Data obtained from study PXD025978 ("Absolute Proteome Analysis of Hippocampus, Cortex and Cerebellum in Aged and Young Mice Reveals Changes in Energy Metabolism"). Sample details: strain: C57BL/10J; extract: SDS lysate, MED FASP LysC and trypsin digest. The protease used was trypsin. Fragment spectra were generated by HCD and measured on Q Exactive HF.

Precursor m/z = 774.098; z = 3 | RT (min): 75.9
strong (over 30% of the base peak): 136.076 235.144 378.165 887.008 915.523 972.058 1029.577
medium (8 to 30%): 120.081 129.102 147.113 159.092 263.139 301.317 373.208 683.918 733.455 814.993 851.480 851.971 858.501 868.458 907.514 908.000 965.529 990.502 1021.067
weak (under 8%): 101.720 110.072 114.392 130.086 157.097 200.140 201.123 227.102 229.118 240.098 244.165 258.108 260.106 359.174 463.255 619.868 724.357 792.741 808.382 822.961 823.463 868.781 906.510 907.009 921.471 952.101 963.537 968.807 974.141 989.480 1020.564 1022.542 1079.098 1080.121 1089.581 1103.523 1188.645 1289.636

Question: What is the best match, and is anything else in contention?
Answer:
1. YVDLGGSYVGPTQNRILRLAK (prob. 0.99)

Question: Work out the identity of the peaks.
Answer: 147.113: y1 +K, 683.918: y12(2+), 733.455: y13(2+) +V, 858.501: y15(2+) +SY, 887.008: y16(2+) +G, 915.523: y17(2+) +G, 972.058: y18(2+) +L, 1029.577: y19(2+) +D, 263.139: b2 +YV, 378.165: b3 +D, 129.102: y1-18, 130.086: y1-17, 200.140: y2-18, 201.123: y2-17, 906.510: y17-18(2+), 907.009: y17-17(2+), 1020.564: y19-18(2+), 1021.067: y19-17(2+), 235.144: a2, 157.097: int VG, 229.118: int DL, 136.076: imm. Y, 907.514: y17-17(2+) M+1